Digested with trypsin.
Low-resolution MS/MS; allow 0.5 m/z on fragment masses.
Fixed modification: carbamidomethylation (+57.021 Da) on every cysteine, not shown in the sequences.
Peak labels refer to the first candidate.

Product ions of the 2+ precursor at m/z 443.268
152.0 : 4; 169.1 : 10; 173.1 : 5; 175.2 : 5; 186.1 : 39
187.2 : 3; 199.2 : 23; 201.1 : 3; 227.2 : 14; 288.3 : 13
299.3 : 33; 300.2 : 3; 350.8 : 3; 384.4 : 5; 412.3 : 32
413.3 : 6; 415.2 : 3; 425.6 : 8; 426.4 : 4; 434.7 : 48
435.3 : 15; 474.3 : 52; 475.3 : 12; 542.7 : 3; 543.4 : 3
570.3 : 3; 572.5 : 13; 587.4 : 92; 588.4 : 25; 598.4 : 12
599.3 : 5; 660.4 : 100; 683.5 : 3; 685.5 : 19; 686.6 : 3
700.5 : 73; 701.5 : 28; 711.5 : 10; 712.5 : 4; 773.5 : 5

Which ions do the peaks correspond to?
mz,ion
175.2,y1 +R
288.3,y2 +I
474.3,y3 +W
587.4,y4 +L
700.5,y5 +I
350.8,y5 2+
186.1,b2 +GQ
299.3,b3 +I
412.3,b4 +L
598.4,b5 +W
711.5,b6 +I
169.1,b2-NH3
384.4,a4
434.7,precursor-H2O 2+
413.3,b4 M+1
475.3,y3 M+1
588.4,y4 M+1
599.3,b5 M+1
701.5,y5 M+1
712.5,b6 M+1

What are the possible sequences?
GQILWIR (prob. 0.99)

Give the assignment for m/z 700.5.
That's y5 at m/z 700.5, in other words the last 5 residues (ILWIR), charge 1+.